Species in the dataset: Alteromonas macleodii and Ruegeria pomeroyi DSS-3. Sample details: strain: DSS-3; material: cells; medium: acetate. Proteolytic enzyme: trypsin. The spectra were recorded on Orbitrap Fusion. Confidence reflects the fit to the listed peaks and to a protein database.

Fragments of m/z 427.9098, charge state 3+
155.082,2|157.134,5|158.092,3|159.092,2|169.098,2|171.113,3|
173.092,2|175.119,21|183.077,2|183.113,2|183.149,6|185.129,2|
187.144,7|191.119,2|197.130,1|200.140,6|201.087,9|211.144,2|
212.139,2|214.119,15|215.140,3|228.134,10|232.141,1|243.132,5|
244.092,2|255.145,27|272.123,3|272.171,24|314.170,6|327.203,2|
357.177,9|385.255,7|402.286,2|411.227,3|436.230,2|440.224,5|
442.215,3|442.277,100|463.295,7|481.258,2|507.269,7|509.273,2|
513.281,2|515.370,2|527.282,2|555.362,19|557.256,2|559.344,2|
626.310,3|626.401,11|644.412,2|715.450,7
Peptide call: VNLEAEALGLPR
Probability correct: 99%
Formula: C56H96N16O18 | Error: -1.0 ppm | Backbone bonds with an ion: 9 of 11 | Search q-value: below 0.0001 | Protein: site-specific DNA-methyltransferase (adenine-specific) (SPO1926, Q5LS45) | Organism: Ruegeria pomeroyi | Precursor neutral mass: 1280.708 Da | Order not shown by the fragments: V1-N2, E4-A5
Explained peaks:
y4: 442.277
y2-17: 255.145
y2: 272.171
y1: 175.119
y5: 555.362
b2: 214.119
y6: 626.401
NL internal: 228.134
NLE internal: 357.177
EA internal: 201.087
y3: 385.255
NL-28 internal: 200.140
LEA internal: 314.170
LP-28 internal: 183.149
AL-28 internal: 157.134
LE internal: 243.132
LG internal: 171.113
AEA internal: 272.123
LE-28 internal: 215.140
y1-17: 158.092
b3: 327.203
b5: 527.282
LP internal: 211.144
EA-28 internal: 173.092
b5-18: 509.273
AL internal: 185.129
EA-18 internal: 183.077